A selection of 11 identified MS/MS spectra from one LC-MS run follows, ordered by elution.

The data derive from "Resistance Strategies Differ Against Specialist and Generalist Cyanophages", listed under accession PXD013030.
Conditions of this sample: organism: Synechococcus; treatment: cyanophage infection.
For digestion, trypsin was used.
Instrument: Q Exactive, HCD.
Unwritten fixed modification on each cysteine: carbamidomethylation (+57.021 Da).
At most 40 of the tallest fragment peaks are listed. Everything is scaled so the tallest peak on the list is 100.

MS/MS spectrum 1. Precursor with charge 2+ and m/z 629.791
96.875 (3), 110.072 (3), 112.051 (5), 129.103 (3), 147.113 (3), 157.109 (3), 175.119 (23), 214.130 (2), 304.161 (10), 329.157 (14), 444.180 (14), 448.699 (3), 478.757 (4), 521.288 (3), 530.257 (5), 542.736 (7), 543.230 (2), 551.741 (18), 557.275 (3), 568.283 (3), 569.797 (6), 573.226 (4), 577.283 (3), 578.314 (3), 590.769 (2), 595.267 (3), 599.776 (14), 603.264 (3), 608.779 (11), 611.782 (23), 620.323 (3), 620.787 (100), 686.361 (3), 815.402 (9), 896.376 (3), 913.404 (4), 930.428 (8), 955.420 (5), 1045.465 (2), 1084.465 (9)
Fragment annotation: y1-H2O at 157.109 | y1 at 175.119 | b2 at 214.130 | y2 at 304.161 | b3 at 329.157 | b4 at 444.180 | y4 at 530.257 | b9++ at 542.736 | b5 at 573.226 | parent-H2O++ at 620.787 | y5 at 686.361 | y6 at 815.402 | y7-NH3 at 913.404 | y7 at 930.428 | b8 at 955.420 | b9 at 1084.465
Rank 1: GRDDERPEER
Estimated confidence: secure, 99%
Not ruled out: none
Modifications: none
Molecular formula: C48H79N19O21
Theoretical neutral mass: 1257.5698 Da

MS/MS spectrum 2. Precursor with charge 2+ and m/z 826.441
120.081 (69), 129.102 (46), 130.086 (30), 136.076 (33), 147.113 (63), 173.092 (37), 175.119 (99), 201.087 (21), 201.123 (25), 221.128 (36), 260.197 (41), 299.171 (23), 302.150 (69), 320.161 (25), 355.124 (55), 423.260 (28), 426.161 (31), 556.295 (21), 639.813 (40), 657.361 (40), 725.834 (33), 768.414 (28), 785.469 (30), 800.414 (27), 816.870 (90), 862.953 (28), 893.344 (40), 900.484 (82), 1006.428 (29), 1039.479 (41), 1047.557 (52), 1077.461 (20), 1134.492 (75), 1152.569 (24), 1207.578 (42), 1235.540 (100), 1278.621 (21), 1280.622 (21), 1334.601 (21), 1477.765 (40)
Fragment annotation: a2 at 129.102 | y1 at 175.119 | b4 at 299.171 | y10++ at 556.295 | y7 at 768.414 | b15 at 1477.765
Rank 1: GVAAIETIEAPGRPDR
Estimated confidence: probable, 90%
Not ruled out: none
Modifications: none
Molecular formula: C70H118N22O24
Theoretical neutral mass: 1650.8689 Da
Probably mixed in: ATFVTGAINSEDDADK, charge 2, m/z 827.38; its peaks: y1 at 147.113 | b2 at 173.092 | b3 at 320.161 | y8 at 893.344 | y9 at 1006.428 | y11 at 1134.492 | y12 at 1235.540 | y13 at 1334.601

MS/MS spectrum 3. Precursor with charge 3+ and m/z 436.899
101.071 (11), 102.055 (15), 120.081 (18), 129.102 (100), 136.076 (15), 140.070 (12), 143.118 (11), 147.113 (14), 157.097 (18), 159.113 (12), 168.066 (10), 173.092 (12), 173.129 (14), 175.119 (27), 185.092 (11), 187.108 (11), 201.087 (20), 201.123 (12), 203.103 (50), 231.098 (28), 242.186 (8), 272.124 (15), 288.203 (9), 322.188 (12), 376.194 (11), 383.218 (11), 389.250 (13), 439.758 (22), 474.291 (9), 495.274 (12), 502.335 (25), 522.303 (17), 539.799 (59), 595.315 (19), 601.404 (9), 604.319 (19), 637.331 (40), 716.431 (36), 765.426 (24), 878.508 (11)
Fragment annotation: imm E at 102.055 | imm F at 120.081 | int. EA-CO at 173.092 | int. SL-CO at 173.129 | y1 at 175.119 | int. EA at 201.087 | int. SL at 201.123 | a2 at 203.103 | b2 at 231.098 | int. LK at 242.186 | y2 at 322.188 | y6++ at 383.218 | y7++ at 439.758 | y8-H2O++ at 495.274 | y4 at 522.303 | y9++ at 539.799 | y10-H2O++ at 595.315 | y10++ at 604.319 | y5 at 637.331 | y6 at 765.426 | y7 at 878.508
Rank 1: TEAELKDSLFR
Estimated confidence: secure, 99%
Not ruled out: none
Modifications: none
Molecular formula: C57H93N15O20
Theoretical neutral mass: 1307.6721 Da

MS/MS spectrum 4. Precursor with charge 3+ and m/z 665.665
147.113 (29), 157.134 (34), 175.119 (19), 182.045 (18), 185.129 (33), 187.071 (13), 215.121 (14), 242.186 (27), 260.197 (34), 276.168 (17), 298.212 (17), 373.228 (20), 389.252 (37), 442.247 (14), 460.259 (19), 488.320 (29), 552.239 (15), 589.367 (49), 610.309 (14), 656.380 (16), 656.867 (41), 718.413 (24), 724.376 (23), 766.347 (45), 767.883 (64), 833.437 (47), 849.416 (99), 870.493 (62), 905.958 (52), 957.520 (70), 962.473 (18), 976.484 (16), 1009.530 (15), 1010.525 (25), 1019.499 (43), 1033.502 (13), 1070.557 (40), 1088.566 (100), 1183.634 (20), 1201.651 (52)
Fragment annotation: y1 at 175.119 | y2 at 276.168 | y3 at 389.252 | y4 at 488.320 | y5 at 589.367 | y6 at 718.413 | b9 at 766.347 | y7 at 833.437 | y8 at 962.473 | b11 at 976.484 | y9 at 1019.499 | b12 at 1033.502
Rank 1: GDTAGVHGAPLGEDETVLTR
Estimated confidence: secure, 99%
Not ruled out: none
Modifications: none
Molecular formula: C83H135N25O32
Theoretical neutral mass: 1993.9705 Da
Probably mixed in: KLMSPEAEAILK, charge 2, m/z 665.37; its peaks: y1 at 147.113 | b2 at 242.186 | y2 at 260.197 | b3 at 373.228 | b4 at 460.259 | y8 at 870.493 | y9 at 957.520 | b10 at 1070.557 | y10 at 1088.566 | b11 at 1183.634 | y11 at 1201.651

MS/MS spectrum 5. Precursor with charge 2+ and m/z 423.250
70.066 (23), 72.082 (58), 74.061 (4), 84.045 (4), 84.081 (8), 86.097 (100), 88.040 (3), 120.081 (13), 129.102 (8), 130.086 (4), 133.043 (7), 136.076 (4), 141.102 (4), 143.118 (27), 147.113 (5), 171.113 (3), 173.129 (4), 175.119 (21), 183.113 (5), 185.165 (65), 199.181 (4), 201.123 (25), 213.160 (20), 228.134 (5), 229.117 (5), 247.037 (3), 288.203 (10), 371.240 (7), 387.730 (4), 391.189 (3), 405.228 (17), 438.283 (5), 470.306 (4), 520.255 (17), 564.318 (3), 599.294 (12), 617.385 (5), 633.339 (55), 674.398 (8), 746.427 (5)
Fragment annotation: imm V at 72.082 | imm L/I at 86.097 | imm D at 88.040 | y1 at 175.119 | a2 at 185.165 | int. ID-CO at 201.123 | b2 at 213.160 | int. ID at 229.117 | y3 at 405.228 | y4 at 520.255 | y5 at 633.339 | y6 at 746.427
Rank 1: VIIDVMR
Estimated confidence: secure, 99%
Not ruled out: none
Modifications: none
Molecular formula: C37H68N10O10S
Theoretical neutral mass: 844.4841 Da

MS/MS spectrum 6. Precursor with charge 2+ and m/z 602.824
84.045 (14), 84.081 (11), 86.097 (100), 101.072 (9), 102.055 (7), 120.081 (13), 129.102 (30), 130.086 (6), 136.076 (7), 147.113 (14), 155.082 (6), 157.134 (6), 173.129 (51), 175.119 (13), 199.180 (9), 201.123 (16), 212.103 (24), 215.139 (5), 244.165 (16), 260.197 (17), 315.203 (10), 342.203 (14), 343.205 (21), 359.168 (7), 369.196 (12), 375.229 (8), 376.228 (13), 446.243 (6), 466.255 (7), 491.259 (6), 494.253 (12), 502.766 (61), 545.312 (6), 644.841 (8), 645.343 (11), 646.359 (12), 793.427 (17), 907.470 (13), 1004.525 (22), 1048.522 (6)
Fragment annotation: imm K-NH3 at 84.081 | imm L/I at 86.097 | imm F at 120.081 | y1-H2O at 129.102 | y1-NH3 at 130.086 | y1 at 147.113 | a2 at 173.129 | b2 at 201.123 | int. PN at 212.103 | y2 at 244.165 | y3 at 315.203 | int. PNF at 359.168 | y4 at 446.243 | y9-NH3++ at 494.253 | y9++ at 502.766 | y5 at 545.312 | y6 at 646.359 | y7 at 793.427 | y8 at 907.470 | y9 at 1004.525
Rank 1: SIPNFTVMAPK
Estimated confidence: secure, 99%
Not ruled out: none
Modifications: none
Molecular formula: C55H89N13O15S
Theoretical neutral mass: 1203.6322 Da

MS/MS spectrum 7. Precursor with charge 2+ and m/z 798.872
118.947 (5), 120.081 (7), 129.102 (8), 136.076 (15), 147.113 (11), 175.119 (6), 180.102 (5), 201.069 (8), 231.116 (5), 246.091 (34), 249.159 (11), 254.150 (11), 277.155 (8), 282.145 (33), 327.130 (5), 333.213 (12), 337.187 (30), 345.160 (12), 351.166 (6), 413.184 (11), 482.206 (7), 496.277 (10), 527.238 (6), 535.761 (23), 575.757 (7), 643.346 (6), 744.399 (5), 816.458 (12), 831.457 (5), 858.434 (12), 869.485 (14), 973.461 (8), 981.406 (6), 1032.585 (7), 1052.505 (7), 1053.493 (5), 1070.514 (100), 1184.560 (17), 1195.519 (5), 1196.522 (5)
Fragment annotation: imm F at 120.081 | y1-H2O at 129.102 | imm Y at 136.076 | y1 at 147.113 | int. VM at 231.116 | int. MN at 246.091 | a3 at 254.150 | b3 at 282.145 | int. NPD at 327.130 | y3 at 333.213 | int. VMN at 345.160 | b4 at 413.184 | y4 at 496.277 | y9++ at 535.761 | y5 at 643.346 | y6 at 744.399 | y7 at 858.434 | y8 at 973.461 | y9-H2O at 1052.505 | y9-NH3 at 1053.493 | y9 at 1070.514 | y10 at 1184.560
Rank 1: (-17.03)-QAVMNPDNTFYSVK
Estimated confidence: secure, 99%
Not ruled out: none
Modifications: cyclisation to pyroglutamate on the N-terminus
Molecular formula: C71H105N17O23S
Theoretical neutral mass: 1595.7290 Da

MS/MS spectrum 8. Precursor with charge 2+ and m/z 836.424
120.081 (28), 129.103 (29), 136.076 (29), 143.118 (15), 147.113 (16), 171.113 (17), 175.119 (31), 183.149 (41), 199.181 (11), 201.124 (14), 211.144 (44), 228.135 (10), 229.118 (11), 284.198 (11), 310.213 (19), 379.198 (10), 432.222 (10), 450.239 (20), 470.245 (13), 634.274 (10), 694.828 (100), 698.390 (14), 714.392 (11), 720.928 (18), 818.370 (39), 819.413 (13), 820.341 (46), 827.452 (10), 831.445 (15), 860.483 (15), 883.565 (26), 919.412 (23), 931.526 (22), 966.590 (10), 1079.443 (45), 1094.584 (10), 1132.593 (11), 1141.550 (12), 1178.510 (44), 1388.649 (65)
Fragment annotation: a2 at 143.118 | b2 at 171.113 | y1 at 175.119 | int. IP-CO at 183.149 | int. IP at 211.144 | b3 at 284.198 | int. PIV at 310.213 | y3 at 432.222 | int. PIVC at 470.245 | y5 at 634.274 | y12++ at 694.828 | y7 at 820.341 | y8 at 919.412 | y9 at 1079.443 | y10 at 1178.510 | y12 at 1388.649
Rank 1: GLIPIVCVGESDEQR
Estimated confidence: secure, 99%
Not ruled out: none
Modifications: only the fixed ones
Molecular formula: C70H118N20O25S
Theoretical neutral mass: 1670.8298 Da

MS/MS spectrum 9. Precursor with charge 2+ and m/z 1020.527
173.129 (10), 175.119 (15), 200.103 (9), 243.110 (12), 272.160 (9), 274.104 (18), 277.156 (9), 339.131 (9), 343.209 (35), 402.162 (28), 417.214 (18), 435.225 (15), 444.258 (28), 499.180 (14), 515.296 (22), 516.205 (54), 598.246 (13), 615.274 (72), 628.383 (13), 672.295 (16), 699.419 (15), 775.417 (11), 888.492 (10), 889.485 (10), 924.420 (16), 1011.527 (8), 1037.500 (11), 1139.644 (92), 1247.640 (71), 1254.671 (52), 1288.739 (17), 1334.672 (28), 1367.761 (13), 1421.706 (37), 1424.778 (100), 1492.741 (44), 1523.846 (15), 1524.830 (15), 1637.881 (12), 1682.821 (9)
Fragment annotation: y1 at 175.119 | int. SAI at 272.160 | b2 at 277.156 | b4-H2O at 417.214 | b4 at 435.225 | y8 at 924.420 | parent-H2O++ at 1011.527 | y9 at 1037.500 | y11 at 1247.640 | y12 at 1334.672 | y13 at 1421.706 | y14 at 1492.741
Rank 1: LYSAIASSPILSNTFNEGR
Estimated confidence: secure, 99%
Not ruled out: none
Modifications: none
Molecular formula: C90H142N24O30
Theoretical neutral mass: 2039.0324 Da

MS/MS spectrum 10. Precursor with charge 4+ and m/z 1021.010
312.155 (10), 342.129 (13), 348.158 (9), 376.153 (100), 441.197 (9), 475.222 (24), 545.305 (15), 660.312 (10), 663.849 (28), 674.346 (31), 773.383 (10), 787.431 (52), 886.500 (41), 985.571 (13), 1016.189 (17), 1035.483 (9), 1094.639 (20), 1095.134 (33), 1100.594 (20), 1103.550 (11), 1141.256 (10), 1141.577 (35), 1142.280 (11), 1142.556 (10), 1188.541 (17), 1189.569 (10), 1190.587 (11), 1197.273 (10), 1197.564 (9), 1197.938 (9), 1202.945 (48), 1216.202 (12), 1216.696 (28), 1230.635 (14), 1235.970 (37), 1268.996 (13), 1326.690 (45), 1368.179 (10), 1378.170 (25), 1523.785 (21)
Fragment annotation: b3-CH4SO at 312.155 | int. PED at 342.129 | a3 at 348.158 | b3 at 376.153 | int. PEDV at 441.197 | b4 at 475.222 | y4 at 545.305 | b6 at 660.312 | y11++ at 663.849 | y5 at 674.346 | b7 at 773.383 | y6 at 787.431 | y7 at 886.500 | y8 at 985.571 | y26+++ at 1016.189 | b9 at 1035.483 | y9 at 1100.594 | y28+++ at 1103.550 | y29+++ at 1141.256 | y19-NH3++ at 1141.577 | b21-NH3++ at 1190.587 | y31+++ at 1202.945 | y32+++ at 1235.970 | y33+++ at 1268.996 | y11 at 1326.690 | y23++ at 1368.179 | b24++ at 1378.170 | y26++ at 1523.785
Rank 1: M(+15.99)EVVGQLFDPTLHEAVLREESTEQPEDVVIEELQR
Estimated confidence: probable, 90%
Not ruled out: none
Modifications: oxidation on M1
Molecular formula: C176H282N46O63S
Theoretical neutral mass: 4079.9998 Da

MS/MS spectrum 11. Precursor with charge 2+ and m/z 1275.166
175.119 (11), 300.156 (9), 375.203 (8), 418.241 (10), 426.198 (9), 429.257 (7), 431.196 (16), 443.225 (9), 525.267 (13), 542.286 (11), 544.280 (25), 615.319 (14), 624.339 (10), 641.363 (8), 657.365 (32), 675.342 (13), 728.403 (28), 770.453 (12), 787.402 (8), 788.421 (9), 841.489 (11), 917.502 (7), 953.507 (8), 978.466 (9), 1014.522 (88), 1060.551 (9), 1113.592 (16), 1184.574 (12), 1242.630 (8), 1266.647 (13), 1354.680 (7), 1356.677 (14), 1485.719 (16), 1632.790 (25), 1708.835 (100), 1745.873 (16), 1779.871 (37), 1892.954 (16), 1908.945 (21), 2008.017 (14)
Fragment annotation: y1 at 175.119 | int. APEQ at 426.198 | int. MALL at 429.257 | b4 at 431.196 | int. PEQAV at 525.267 | b5 at 544.280 | b6 at 657.365 | b7 at 770.453 | b8 at 841.489 | y9 at 953.507 | y11 at 1184.574 | parent-NH3++ at 1266.647 | y13 at 1354.680 | y16 at 1708.835 | y17 at 1779.871 | y18 at 1892.954
Rank 1: LDMALLLAPEQAVCAGSFTTSVVR
Estimated confidence: probable, 90%
Not ruled out: none
Modifications: only the fixed ones
Molecular formula: C111H185N29O35S2
Theoretical neutral mass: 2548.3029 Da